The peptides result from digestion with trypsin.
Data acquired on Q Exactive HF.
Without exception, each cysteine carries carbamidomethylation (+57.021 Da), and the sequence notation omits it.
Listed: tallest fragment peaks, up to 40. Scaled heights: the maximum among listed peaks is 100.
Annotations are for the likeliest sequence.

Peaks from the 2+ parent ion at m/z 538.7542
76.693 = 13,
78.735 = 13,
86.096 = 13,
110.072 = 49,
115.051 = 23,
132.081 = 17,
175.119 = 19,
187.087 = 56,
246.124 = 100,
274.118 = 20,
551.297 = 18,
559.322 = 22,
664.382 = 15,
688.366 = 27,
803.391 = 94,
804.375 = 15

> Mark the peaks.
  175.12 y1
  559.32 y5
  688.37 y6
  803.39 y7
  274.12 b2
  246.12 a2
  86.10 imm L/I

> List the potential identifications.
SWDEGDVLR 99%

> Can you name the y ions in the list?
y1, y5, y6 and y7.

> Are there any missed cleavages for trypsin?
None present.

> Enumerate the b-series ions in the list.
b2.

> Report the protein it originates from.
Glycosyltransferase (PWF71_10720, A0AAJ5SHE8, Microbacterium maritypicum), residues 25 to 33.